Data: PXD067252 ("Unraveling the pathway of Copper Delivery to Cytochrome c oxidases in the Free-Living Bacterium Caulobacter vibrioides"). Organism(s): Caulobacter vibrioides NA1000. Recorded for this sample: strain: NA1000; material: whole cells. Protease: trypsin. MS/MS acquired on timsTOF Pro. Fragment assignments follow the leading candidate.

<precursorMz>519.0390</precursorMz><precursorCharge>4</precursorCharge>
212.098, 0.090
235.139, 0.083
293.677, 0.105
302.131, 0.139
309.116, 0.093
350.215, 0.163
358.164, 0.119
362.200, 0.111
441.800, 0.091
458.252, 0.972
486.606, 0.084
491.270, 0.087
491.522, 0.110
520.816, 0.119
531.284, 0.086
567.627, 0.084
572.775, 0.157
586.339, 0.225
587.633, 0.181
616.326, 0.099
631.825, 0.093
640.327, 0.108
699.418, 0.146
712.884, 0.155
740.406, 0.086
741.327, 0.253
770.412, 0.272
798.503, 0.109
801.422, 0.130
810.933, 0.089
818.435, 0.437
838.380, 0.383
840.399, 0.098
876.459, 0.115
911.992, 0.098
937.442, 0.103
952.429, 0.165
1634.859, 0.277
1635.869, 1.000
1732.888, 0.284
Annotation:
458.25 y3
586.34 y4
293.68 y4++
699.42 y5
350.22 y5++
798.50 y6
712.88 y12++
1635.87 y14
818.44 y14++
1732.89 y15-NH3
302.13 int SDV
Putative peptide: LPLNPNGRPNSDVLKPWR (fairly high, 90%)
Modified residues: none; Molecular formula: C93H149N29O25; Theoretical neutral mass: 2072.1279 Da; Error: -0.5 ppm; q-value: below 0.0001; Protein match: site-specific DNA-methyltransferase (adenine-specific) (CCNA_00869, A0A0H3C6H9); Taxon: Caulobacter vibrioides; Observed mass: 2072.127 Da; Stretches of unproven order: L1-N4, P5-N6, G7-D12, P16-R18